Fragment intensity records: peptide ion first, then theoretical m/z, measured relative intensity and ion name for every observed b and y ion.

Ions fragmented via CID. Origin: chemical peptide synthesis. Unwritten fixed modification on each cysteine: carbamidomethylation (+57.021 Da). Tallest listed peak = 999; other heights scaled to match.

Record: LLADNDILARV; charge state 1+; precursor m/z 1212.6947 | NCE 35
413.239 8 b4
458.309 34 y4
527.282 8 b5
571.393 390 y5
642.309 27 b6
686.420 45 y6
755.393 32 b7
800.462 999 y7
868.477 18 b8
915.489 59 y8
939.515 21 b9
986.527 55 y9
1095.616 270 b10
1099.611 26 y10

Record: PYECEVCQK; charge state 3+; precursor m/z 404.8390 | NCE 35
138.089 44 y2++
147.113 216 y1
218.105 81 y3++
261.123 216 b2
275.171 172 y2
332.160 191 y5++
390.166 811 b3
412.175 87 y6++
435.202 81 y3
476.697 453 y7++
534.270 250 y4
550.197 365 b4
558.228 999 y8++
663.313 54 y5
679.239 65 b5
823.344 10 y6
938.338 32 b7

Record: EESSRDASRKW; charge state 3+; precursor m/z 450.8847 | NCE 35
167.100 4 y2++
205.097 31 y1
245.150 6 y3++
259.092 18 b2
288.666 14 y4++
295.132 1 b5++
324.185 999 y5++
333.192 7 y2
346.124 1 b3
352.646 4 b6++
381.698 20 y6++
431.680 12 b8++
433.157 155 b4
459.749 7 y7++
489.293 12 y3
503.265 30 y8++
546.781 313 y9++
573.779 286 b10++
576.325 29 y4
589.258 9 b5
611.302 21 y10++
647.362 6 y5
704.285 67 b6
762.389 1 y6
775.322 4 b7

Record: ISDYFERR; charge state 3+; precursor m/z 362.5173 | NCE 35
166.114 6 y2++
175.119 6 y1
201.123 29 b2
304.169 3 y4++
316.150 5 b3
331.220 9 y2
385.701 56 y5++
443.214 213 y6++
460.263 1 y3
479.214 3 b4
486.730 999 y7++
607.331 1 y4
626.282 1 b5
755.325 1 b6

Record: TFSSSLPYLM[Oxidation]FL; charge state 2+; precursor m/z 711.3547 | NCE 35
249.123 7 b2
279.170 33 y2
336.155 10 b3
423.187 3 b4
426.206 67 y3
510.219 24 b5
539.290 49 y4
623.304 429 b6
702.353 652 y5
720.356 10 b7
799.406 999 y6
883.420 57 b8
912.490 58 y7
996.504 74 b9
999.522 21 y8
1086.554 12 y9
1143.539 104 b10
1173.586 7 y10
1290.608 24 b11

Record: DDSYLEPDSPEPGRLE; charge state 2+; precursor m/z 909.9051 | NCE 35
261.145 3 y2
318.093 12 b3
417.246 10 y3
442.727 3 y8++
474.267 10 y4
481.157 20 b4
500.241 1 y9++
548.767 18 y10++
571.320 331 y5
594.241 80 b5
613.288 6 y11++
669.830 14 y12++
700.362 8 y6
723.283 371 b6
751.362 34 y13++
779.836 46 b14++
794.878 43 y14++
797.415 119 y7
820.336 5 b7
836.378 189 b15++
852.392 7 y15++
884.447 112 y8
935.363 16 b8
999.474 15 y9
1022.395 68 b9
1096.527 999 y10
1119.448 4 b10
1225.570 214 y11
1248.490 210 b11
1338.654 65 y12
1345.543 2 b12
1402.564 5 b13
1501.717 3 y13
1558.666 39 b14
1588.749 1 y14

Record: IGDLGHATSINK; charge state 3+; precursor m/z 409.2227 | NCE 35
131.081 1 y2++
147.113 4 y1
171.113 34 b2
231.140 1 y4++
261.156 5 y2
281.663 1 y5++
286.140 22 b3
297.156 23 b6++
317.182 2 y6++
332.674 10 b7++
374.240 5 y3
383.198 5 b8++
385.711 13 y7++
399.224 6 b4
414.222 26 y8++
426.714 1 b9++
456.245 2 b5
461.272 15 y4
470.764 92 y9++
483.256 1 b10++
528.278 379 y10++
540.278 9 b11++
556.788 999 y11++
562.320 20 y5
593.304 3 b6
633.357 24 y6
664.341 1 b7
765.389 1 b8
770.416 2 y7
827.437 3 y8
852.421 4 b9
940.521 1 y9
965.505 1 b10
1055.548 1 y10

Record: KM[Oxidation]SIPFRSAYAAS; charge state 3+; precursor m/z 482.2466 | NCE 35
177.087 9 y2
182.088 1 b3++
238.631 1 b4++
248.124 3 y3
276.138 2 b2
287.157 1 b5++
360.691 3 b6++
363.170 18 b3
363.182 18 y7++
411.187 8 y4
436.717 6 y8++
438.742 21 b7++
476.254 55 b4
482.225 1 y5
482.258 1 b8++
485.243 1 y9++
517.776 21 b9++
541.785 7 y10++
569.257 9 y6
573.307 3 b5
585.301 13 y11++
599.308 117 b10++
634.826 280 b11++
658.819 31 y12++
670.345 999 b12++
720.375 1 b6
725.358 3 y7
872.426 1 y8
876.476 1 b7
969.479 1 y9
1034.545 1 b9
1082.563 1 y10
1169.595 1 y11
1197.609 1 b10

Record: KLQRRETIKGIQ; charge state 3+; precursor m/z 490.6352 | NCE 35
147.076 142 y1
223.142 2 y4++
242.186 10 b2
260.160 23 y2
263.677 2 b4++
317.182 7 y3
330.208 11 y6++
341.727 53 b5++
370.245 7 b3
406.248 102 b6++
445.277 27 y4
456.772 71 b7++
513.314 57 b8++
526.346 10 b4
550.830 94 y9++
558.361 22 y5
577.362 194 b9++
605.873 270 b10++
614.860 50 y10++
659.409 31 y6
662.415 999 b11++
671.402 393 y11++
682.447 13 b5
788.451 10 y7
811.490 2 b6
912.537 1 b7
944.552 1 y8
1025.621 2 b8
1153.716 1 b9
1210.738 1 b10
1228.712 1 y10
1323.822 1 b11

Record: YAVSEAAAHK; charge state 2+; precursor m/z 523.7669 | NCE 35
147.113 1 y1
235.108 549 b2
249.145 1 y5++
284.172 46 y2
313.666 6 y6++
334.176 129 b3
355.209 85 y3
357.182 30 y7++
406.717 649 y8++
421.208 46 b4
426.246 97 y4
442.235 178 y9++
450.714 1 b9++
497.283 211 y5
550.251 30 b5
621.288 26 b6
626.326 215 y6
692.325 22 b7
713.358 999 y7
763.362 19 b8
812.426 654 y8
883.463 58 y9
900.421 120 b9

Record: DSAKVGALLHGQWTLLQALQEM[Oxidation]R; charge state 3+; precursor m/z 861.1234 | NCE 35
251.137 15 b5++
274.103 38 b3
290.131 93 y4++
315.166 6 b7++
322.154 25 y2
382.192 98 y6++
402.198 52 b4
428.250 14 b9++
446.221 57 y7++
451.197 199 y3
501.267 192 b5
525.291 131 b11++
558.288 135 b6
559.305 90 y9++
579.255 450 y4
589.320 243 b12++
629.325 230 b7
682.359 447 b13++
692.340 477 y5
732.883 399 b14++
742.409 409 b8
763.377 837 y6
766.898 290 y12++
789.425 606 b15++
795.409 471 y13++
845.967 815 b16++
855.493 8 b9
863.938 54 y14++
891.435 651 y7
909.997 641 b17++
920.480 201 y15++
945.515 999 b18++
977.022 132 y16++
992.552 272 b10
1002.057 556 b19++
1004.519 402 y8
1012.541 129 y17++
1041.052 789 y18++
1049.574 122 b11
1066.087 225 b20++
1090.586 599 y19++
1117.603 248 y9
1130.608 377 b21++
1154.633 114 y20++
1177.632 143 b12
1190.152 125 y21++
1204.126 171 b22++
1218.651 244 y10
1233.668 61 y22++
1363.712 85 b13
1404.730 118 y11
1464.759 34 b14
1532.789 21 y12
1589.810 58 y13
1690.927 36 b16

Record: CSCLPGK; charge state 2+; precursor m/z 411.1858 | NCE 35
147.113 95 y1
204.134 84 y2
248.070 140 b2
301.187 999 y3
331.171 19 y6++
408.101 1 b3
414.271 7 y4
521.185 267 b4
574.302 488 y5
618.237 55 b5
661.334 94 y6
675.259 76 b6

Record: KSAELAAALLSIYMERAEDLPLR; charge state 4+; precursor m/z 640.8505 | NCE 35
193.132 1 y3++
216.134 4 b2
265.153 2 b5++
287.171 1 b3
288.203 21 y2
307.187 2 y5++
323.854 7 y8+++
336.190 16 b7++
366.868 19 y9+++
371.708 66 y6++
385.256 98 y3
407.227 19 y7++
410.548 16 y10+++
416.214 17 b4
428.250 89 b9++
464.903 23 y11+++
485.277 265 y8++
498.340 110 y4
502.598 24 y12+++
528.308 128 b11++
529.298 52 b5
531.608 63 y13+++
549.799 246 y9++
569.303 147 y14+++
583.319 115 b16+++
584.850 154 b12++
600.335 80 b6
606.998 114 y15+++
613.367 220 y5
615.319 260 y10++
630.677 57 y16+++
654.356 22 y17+++
666.382 100 b13++
671.372 57 b7
688.354 79 b19+++
696.851 999 y11++
726.049 95 b20+++
731.902 75 b14++
742.409 174 y6
753.393 322 y12++
758.400 31 b21+++
758.744 31 y20+++
782.423 48 y21+++
796.909 759 y13++
811.433 42 y22+++
813.446 96 y7
853.451 252 y14++
855.493 196 b9
874.474 68 b16++
909.993 67 y15++
968.578 43 b10
969.548 27 y8
974.514 24 b18++
1016.548 10 y18++
1032.027 112 b19++
1055.609 20 b11
1073.090 1 y19++
1088.570 5 b20++
1098.590 6 y9
1137.612 3 y20++
1168.694 9 b12
1173.130 1 y21++
1193.638 1 b22++
1216.646 1 y22++
1229.631 1 y10
1392.694 1 y11

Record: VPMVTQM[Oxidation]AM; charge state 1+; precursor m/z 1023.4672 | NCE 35
328.169 72 b3
368.131 80 y3
427.237 73 b4
496.189 69 y4
528.285 80 b5
597.237 248 y5
656.344 420 b6
696.305 140 y6
803.379 605 b7
827.346 48 y7
874.416 999 b8
924.399 195 y8